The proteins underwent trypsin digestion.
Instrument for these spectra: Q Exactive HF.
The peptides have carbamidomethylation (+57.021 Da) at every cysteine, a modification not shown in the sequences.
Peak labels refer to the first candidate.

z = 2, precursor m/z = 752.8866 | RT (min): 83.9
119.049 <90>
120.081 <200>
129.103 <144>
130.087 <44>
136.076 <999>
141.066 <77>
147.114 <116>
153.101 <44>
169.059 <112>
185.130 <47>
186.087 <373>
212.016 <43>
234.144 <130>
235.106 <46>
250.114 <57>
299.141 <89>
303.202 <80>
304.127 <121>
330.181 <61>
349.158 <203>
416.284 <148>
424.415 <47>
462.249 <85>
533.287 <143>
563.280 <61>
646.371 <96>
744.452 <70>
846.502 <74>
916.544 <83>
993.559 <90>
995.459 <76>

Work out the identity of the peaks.
120.08 immonium F, 129.10 y1-H2O, 130.09 y1-NH3, 136.08 immonium Y, 147.11 y1, 169.06 b2-NH3, 186.09 b2, 234.14 y2, 235.11 int. FS, 349.16 b3, 462.25 y4, 533.29 y5, 646.37 y6, 846.50 y8, 993.56 y9

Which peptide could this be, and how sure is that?
ANYYFSILALDSK
Reliability: 99%
Other contenders: none

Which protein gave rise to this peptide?
Homoserine dehydrogenase (hom, A0A0H2UQH0), residues 348 to 360.